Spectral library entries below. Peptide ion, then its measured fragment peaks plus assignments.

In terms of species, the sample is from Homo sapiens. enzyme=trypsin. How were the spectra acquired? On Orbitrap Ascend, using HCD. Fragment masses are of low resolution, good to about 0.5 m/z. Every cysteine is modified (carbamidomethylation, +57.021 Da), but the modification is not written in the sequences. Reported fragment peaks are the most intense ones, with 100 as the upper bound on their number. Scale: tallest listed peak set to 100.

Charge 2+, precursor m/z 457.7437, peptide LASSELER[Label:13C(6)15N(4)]
110.1: 80.86%
120.1: 53.37%
127.1: 14.44%
129.1: 54.79%
130.0: 16.77%
133.0: 12.14%
136.1: 28.64%
137.1: 54.93%
141.0: 13.34%
143.1: 29.54%
155.1: 26.42%
157.1: 47.24% [a2]
159.0: 13.00%
169.2: 13.84%
171.0: 17.37%
173.1: 12.81%
175.1: 28.12%
185.1: 46.68% [y1 or b2]
187.2: 12.41%
196.1: 12.16%
197.1: 16.21%
201.1: 16.11%
202.1: 16.75%
214.0: 11.98%
215.0: 13.32%
219.1: 25.29%
243.1: 13.89%
244.1: 14.04% [a3]
246.1: 13.24%
256.1: 12.85%
257.2: 24.23%
258.0: 15.33%
269.1: 13.64%
272.2: 17.60% [b3]
274.1: 12.96%
283.3: 14.15%
284.2: 14.78%
285.1: 19.56%
304.2: 12.24%
312.2: 13.84%
314.3: 13.92%
353.2: 13.85%
357.3: 12.41%
370.0: 19.62%
372.3: 14.28%
378.9: 13.78%
383.4: 16.67%
384.2: 18.27%
386.2: 11.98%
388.1: 13.82%
389.2: 13.85%
396.1: 22.28%
397.4: 24.82%
398.1: 14.59%
401.2: 12.40%
405.1: 46.75%
426.2: 41.87%
427.4: 15.15%
435.4: 15.56%
439.4: 13.32%
448.7: 36.25% [parent-H2O^2+]
468.2: 12.82%
471.3: 19.80%
476.3: 12.38%
482.2: 13.35%
483.3: 14.47%
497.3: 15.27%
498.3: 37.01%
499.4: 45.14%
501.3: 20.85%
510.2: 24.48%
527.2: 14.53%
528.3: 12.48%
530.3: 14.25%
556.3: 14.71% [y4]
558.3: 14.58%
565.3: 11.91%
580.4: 15.12%
599.3: 15.56%
612.4: 13.96%
613.4: 13.21%
627.4: 15.95%
628.4: 34.30%
629.3: 13.82%
630.4: 19.81%
640.4: 12.54%
643.4: 31.10% [y5]
668.3: 54.88%
671.3: 14.56%
672.4: 13.50%
673.5: 26.95%
701.4: 12.62%
726.4: 12.92%
730.4: 100.00% [y6]
744.4: 26.42%
760.5: 12.37%
777.5: 54.69%
783.5: 24.40% [y7-H2O]
801.5: 74.46% [y7]
815.6: 12.20%
Certainty: almost certain

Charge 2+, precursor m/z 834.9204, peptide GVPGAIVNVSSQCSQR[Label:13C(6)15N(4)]
155.1: 19.63%
185.1: 10.58% [y1]
214.2: 4.28%
226.1: 42.92% [a3]
242.1: 8.70%
243.1: 7.29%
256.2: 4.73%
281.1: 5.56%
282.8: 4.71%
283.9: 9.16%
295.1: 5.16% [y2-H2O]
311.2: 36.11% [b4]
313.1: 7.50% [y2]
325.2: 5.92%
339.1: 37.79%
341.1: 7.73%
368.0: 5.92%
382.1: 16.06% [b5]
383.2: 6.37%
396.2: 5.89%
405.2: 5.42%
408.4: 8.89%
410.3: 18.43%
416.2: 5.18%
422.1: 6.25%
438.2: 21.14%
450.2: 5.53%
455.3: 5.18%
458.2: 5.48%
463.1: 5.56%
467.3: 5.10% [a6]
473.3: 5.43%
476.3: 6.51%
479.1: 4.77%
495.2: 12.26% [b6]
507.2: 15.20%
509.3: 5.87%
513.2: 5.53%
514.4: 5.33%
518.2: 4.29%
524.4: 7.78%
531.1: 4.67%
535.2: 13.22%
547.3: 4.90%
552.4: 9.01%
560.3: 8.45% [y4]
574.4: 4.39%
583.5: 5.37%
594.3: 6.39% [b7]
606.6: 6.00%
615.4: 4.49%
619.1: 5.23%
624.4: 4.99%
635.2: 5.26%
651.4: 12.33%
653.6: 5.33%
659.3: 4.68%
661.3: 4.43%
669.5: 7.25%
670.3: 7.03%
688.5: 10.21% [y5]
691.6: 9.26%
695.3: 4.35%
704.9: 4.86%
708.5: 4.55%
719.9: 5.91%
729.8: 4.84%
738.6: 5.34%
739.3: 7.35%
748.3: 16.56%
756.9: 100.00% [y14^2+]
761.2: 4.33%
775.4: 18.82% [y6]
776.7: 4.46%
782.4: 6.46%
785.8: 4.55%
796.7: 4.57%
813.2: 7.86%
820.7: 4.53%
826.3: 6.40%
845.9: 4.29%
852.6: 5.62%
853.8: 4.31%
862.4: 94.53% [y7]
863.3: 10.84% [y7 iso1]
914.1: 5.91%
961.5: 44.24% [y8]
1057.6: 7.57%
1058.6: 4.41%
1075.5: 96.73% [y9]
1076.8: 6.57%
1157.3: 4.32%
1173.7: 4.56%
1174.5: 77.93% [y10]
1175.5: 10.78% [y10 iso1]
1183.5: 5.87%
1287.6: 34.99% [y11]
1358.9: 6.09%
1415.6: 10.39% [y13]
1512.8: 9.64% [y14]
Certainty: almost certain

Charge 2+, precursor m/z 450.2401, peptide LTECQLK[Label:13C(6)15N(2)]
110.0: 7.66%
117.1: 8.62%
120.1: 6.82%
125.1: 6.27%
129.1: 19.38%
130.1: 7.14%
136.2: 8.01%
137.1: 20.73% [y1-H2O]
141.0: 12.62%
142.2: 23.43%
144.1: 7.28%
145.1: 21.78%
146.1: 7.93%
147.1: 10.77%
152.1: 11.15%
155.1: 17.38% [y1]
167.1: 7.71%
169.1: 15.06%
171.1: 8.87%
173.1: 13.33%
185.2: 12.12%
187.2: 46.66% [a2]
197.2: 10.65% [b2-H2O]
199.2: 6.15%
200.1: 7.32%
203.0: 7.65%
215.1: 14.18% [b2]
217.1: 6.09%
228.2: 6.17%
231.1: 6.96%
232.2: 6.73%
240.1: 8.84%
252.2: 7.70%
256.0: 7.99%
268.2: 10.42% [y2]
271.3: 6.14%
272.1: 11.79%
274.1: 6.05%
282.2: 22.53%
285.1: 7.01%
289.1: 21.68%
290.0: 14.93%
296.1: 7.68%
309.1: 9.49%
325.3: 7.51%
344.3: 6.06% [b3]
353.2: 6.45%
354.3: 10.65%
355.1: 6.56%
365.3: 6.53%
378.2: 75.44% [y3-H2O]
379.0: 17.92% [y3-H2O iso1]
384.0: 9.38%
388.8: 7.14%
390.0: 13.99%
391.2: 10.50%
396.3: 18.21% [y3]
397.9: 10.28%
400.0: 26.27%
402.3: 13.29%
408.1: 6.94%
410.3: 11.08%
413.1: 6.71%
414.1: 6.65%
418.2: 17.38%
424.1: 6.08%
428.2: 8.86%
432.2: 14.05%
441.2: 11.94% [parent-H2O^2+]
442.1: 6.84%
493.2: 7.78%
501.1: 7.35%
510.3: 6.49%
512.2: 27.95%
513.3: 20.91%
516.6: 10.02%
519.2: 12.38%
521.3: 6.45%
526.3: 14.45%
527.3: 9.92%
556.3: 45.68% [y4]
582.3: 6.52%
587.4: 38.43%
596.3: 7.03%
626.3: 11.08%
627.7: 7.15%
632.4: 7.58%
655.4: 7.91%
658.4: 55.42%
667.4: 22.96%
685.4: 89.55% [y5]
691.4: 7.06%
725.4: 8.99%
726.4: 10.52%
727.4: 36.25% [b6-H2O]
755.6: 27.66%
768.5: 12.08%
786.4: 100.00% [y6]
787.4: 6.37% [y6 iso1]
796.4: 15.54%
Certainty: almost certain